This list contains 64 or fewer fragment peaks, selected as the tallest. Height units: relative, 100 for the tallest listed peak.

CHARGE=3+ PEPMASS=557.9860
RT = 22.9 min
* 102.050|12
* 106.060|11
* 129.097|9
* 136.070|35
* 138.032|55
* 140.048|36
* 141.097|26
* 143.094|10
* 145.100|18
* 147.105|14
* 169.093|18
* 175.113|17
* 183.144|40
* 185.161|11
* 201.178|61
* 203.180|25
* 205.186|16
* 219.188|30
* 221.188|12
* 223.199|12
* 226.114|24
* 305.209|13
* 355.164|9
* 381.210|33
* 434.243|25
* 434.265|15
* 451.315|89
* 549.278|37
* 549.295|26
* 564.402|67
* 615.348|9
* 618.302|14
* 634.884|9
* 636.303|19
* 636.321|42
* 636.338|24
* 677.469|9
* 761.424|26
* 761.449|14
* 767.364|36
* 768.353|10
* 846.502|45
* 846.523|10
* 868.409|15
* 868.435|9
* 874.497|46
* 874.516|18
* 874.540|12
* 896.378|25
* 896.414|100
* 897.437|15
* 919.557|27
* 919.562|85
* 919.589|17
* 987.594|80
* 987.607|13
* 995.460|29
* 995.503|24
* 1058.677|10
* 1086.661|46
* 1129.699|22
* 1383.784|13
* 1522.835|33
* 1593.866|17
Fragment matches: y1 +K[+304.2054] at 451.315, y2 +L at 564.402, b2 +[+304.2054]-ED at 549.278, b3 +S at 636.321, b4 +M at 767.364, b5 +E at 896.414, b6 +V at 995.460, b3-H2O at 618.302
Peptide call: [+304.2054]-EDSMEVILK[+304.2054] - 99%
Bonds covered: 7 of 8
Measured neutral mass: 1670.936 Da

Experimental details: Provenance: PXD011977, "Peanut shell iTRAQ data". The sample originates from Arachis hypogaea. Recorded for this sample: run type: fraction series; material: shell; extract: high-pH reversed-phase peptide fraction; itraq channels: mixed treatment conditions. Proteolysis: trypsin. Measured on TripleTOF 5600.